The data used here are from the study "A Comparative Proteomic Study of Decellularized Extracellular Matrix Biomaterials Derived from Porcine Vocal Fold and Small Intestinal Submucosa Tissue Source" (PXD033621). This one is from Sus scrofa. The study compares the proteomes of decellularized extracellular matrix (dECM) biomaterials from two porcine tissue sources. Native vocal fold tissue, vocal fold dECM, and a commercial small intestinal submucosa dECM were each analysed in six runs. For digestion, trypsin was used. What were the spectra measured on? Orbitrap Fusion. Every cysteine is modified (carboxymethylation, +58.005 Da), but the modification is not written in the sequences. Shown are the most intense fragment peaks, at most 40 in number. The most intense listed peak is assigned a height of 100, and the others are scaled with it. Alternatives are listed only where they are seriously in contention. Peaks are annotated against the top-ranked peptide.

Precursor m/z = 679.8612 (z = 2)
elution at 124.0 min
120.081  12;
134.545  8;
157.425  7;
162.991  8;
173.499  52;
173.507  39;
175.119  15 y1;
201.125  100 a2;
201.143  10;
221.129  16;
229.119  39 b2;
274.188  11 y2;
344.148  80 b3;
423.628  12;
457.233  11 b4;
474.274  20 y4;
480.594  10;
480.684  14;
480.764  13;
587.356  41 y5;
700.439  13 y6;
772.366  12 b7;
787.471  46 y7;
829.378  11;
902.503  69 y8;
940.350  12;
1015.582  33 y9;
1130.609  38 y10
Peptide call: DLDLDSIIAEVR (confidence 99%)
Matched intensity: 70%
Bonds covered: 9 of 11
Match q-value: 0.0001
Precursor neutral mass: 1357.708 Da
Residues the ladder does not order: D1-L2, A9-E10